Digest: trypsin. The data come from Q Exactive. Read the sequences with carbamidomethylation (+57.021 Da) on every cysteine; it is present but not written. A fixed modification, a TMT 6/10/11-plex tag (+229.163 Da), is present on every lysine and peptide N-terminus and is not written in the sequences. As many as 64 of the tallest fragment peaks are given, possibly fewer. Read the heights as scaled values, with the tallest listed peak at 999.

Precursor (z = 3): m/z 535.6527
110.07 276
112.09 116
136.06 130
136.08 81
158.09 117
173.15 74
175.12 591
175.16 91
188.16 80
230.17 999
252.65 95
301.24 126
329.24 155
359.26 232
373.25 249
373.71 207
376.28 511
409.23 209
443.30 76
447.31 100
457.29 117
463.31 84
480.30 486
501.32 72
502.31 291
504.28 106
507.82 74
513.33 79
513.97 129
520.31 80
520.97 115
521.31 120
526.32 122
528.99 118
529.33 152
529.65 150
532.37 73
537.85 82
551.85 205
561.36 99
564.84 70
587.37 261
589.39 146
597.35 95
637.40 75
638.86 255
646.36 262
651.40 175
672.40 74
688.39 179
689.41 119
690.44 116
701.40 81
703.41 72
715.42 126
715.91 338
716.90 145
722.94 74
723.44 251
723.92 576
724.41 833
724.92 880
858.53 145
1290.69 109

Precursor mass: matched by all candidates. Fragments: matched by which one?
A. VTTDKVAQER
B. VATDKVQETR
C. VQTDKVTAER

VTTDKVAQER, choice A. The counts of b and y ions that match are 10 for A, 5 for B and 6 for C.

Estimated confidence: 0.99
Ion assignments:
- 175.12: y1
- 480.30: y6^2
- 638.86: y9^2
- 329.24: b1
- 646.36: b4
- 502.31: b5^2
- 551.85: b6^2
- 587.37: b7^2
- 651.40: b8^2
- 715.91: b9^2
- 158.09: y1-NH3
- 301.24: a1
- 529.65: prec-H2O^3
- 112.09: R-NH3 immonium
- 230.17: whole tag